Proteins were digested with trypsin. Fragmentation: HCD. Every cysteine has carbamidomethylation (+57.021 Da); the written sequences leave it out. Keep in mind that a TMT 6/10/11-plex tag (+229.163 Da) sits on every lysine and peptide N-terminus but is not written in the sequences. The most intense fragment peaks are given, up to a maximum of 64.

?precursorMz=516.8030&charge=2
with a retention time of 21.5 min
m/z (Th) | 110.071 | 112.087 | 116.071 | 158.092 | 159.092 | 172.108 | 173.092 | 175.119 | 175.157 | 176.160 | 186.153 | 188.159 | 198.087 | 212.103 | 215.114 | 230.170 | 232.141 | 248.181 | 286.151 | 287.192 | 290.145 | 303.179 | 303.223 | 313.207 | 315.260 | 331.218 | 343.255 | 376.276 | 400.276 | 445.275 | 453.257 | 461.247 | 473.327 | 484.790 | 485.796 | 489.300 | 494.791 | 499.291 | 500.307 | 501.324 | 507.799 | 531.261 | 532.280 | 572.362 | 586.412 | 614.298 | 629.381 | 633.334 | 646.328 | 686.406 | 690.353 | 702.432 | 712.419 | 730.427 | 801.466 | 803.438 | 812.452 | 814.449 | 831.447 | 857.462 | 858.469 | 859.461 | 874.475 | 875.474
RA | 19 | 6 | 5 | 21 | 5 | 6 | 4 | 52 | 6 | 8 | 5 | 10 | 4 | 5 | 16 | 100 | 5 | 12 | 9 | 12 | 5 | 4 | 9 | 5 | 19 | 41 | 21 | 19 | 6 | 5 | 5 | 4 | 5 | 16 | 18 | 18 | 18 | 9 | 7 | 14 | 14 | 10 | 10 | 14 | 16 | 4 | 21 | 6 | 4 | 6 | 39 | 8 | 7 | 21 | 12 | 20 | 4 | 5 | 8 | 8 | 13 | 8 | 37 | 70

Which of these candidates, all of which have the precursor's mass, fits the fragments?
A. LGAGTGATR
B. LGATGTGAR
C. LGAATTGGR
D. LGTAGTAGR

Option D. In terms of matched b and y ions, the counts are 7 for A, 10 for B, 7 for C and 14 for D.

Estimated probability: 99%
Peak annotations:
- tag ion, 230.170
- y1, 175.119
- y8, 690.353
- b5, 629.381
- y1-NH3, 158.092
- b1, 343.255
- b6, 730.427
- a1, 315.260
- y2-NH3, 215.114
- precursor-H2O^2, 507.799
- b3, 501.324
- b4, 572.362
- b7, 801.466
- y6, 532.280
- y3-NH3, 286.151
- a6, 702.432
- b6-H2O, 712.419
- R-NH3 immonium, 112.087
- b2, 400.276
- y7, 633.334
- a3, 473.327
- y2, 232.141
- y5, 461.247
- y3, 303.179